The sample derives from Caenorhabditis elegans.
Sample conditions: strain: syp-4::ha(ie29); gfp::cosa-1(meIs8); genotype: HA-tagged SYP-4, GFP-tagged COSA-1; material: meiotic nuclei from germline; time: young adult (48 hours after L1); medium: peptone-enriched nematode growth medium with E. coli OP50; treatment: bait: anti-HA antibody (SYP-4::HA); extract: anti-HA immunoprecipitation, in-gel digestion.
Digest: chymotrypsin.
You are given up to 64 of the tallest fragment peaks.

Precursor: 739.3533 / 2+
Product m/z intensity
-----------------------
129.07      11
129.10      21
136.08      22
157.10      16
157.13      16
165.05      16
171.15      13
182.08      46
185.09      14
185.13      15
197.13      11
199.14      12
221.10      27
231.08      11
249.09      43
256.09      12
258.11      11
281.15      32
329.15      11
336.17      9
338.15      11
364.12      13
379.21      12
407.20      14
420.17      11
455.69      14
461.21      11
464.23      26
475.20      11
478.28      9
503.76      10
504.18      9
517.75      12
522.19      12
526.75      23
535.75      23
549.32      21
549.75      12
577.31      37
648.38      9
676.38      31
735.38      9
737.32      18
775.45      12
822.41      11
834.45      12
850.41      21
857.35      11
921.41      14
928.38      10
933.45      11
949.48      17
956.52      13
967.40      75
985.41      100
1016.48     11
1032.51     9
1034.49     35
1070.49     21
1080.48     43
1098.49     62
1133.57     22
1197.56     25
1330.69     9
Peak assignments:
m/z 182.08: y1
m/z 281.15: y2
m/z 956.52: y9
m/z 249.09: b2
m/z 364.12: b3
m/z 522.19: b5
m/z 857.35: b8
m/z 928.38: b9
m/z 985.41: b10
m/z 1098.49: b11
m/z 549.75: b11 2+
m/z 1197.56: b12
m/z 185.09: b2-CH4SO
m/z 231.08: b2-H2O
m/z 504.18: b5-H2O
m/z 420.17: b8-H2O 2+
m/z 455.69: b9-H2O 2+
m/z 921.41: b10-CH4SO
m/z 967.40: b10-H2O
m/z 1034.49: b11-CH4SO
m/z 1080.48: b11-H2O
m/z 1133.57: b12-CH4SO
m/z 221.10: a2
m/z 1070.49: a11
m/z 129.07: internal AG
m/z 171.15: internal VV-CO
m/z 199.14: internal VV
m/z 336.17: internal PTH
m/z 379.21: internal HAGI
m/z 407.20: internal PTHA
m/z 464.23: internal PTHAG
m/z 577.31: internal PTHAGI
m/z 136.08: Imm-Y
Possible peptides:
  M[+15.9949]TDGTPTHAGIVVY (confidence 99%)
Molecular formula: C64H100N16O22S
Calculated mass: 1476.6919 Da
Precursor error: +0.1 ppm
Matched intensity: 65%
Cleavages seen: 9 of 13
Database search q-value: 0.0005
Source protein: 60S ribosome subunit biogenesis protein NIP7 homolog (C43E11.9, P91154)
Position in protein: 121-134
Observed mass: 1476.692 Da
Specificity: one end was not made by the enzyme
Order not fixed by the main ion series: M1-T2, G4-T5, P6-H8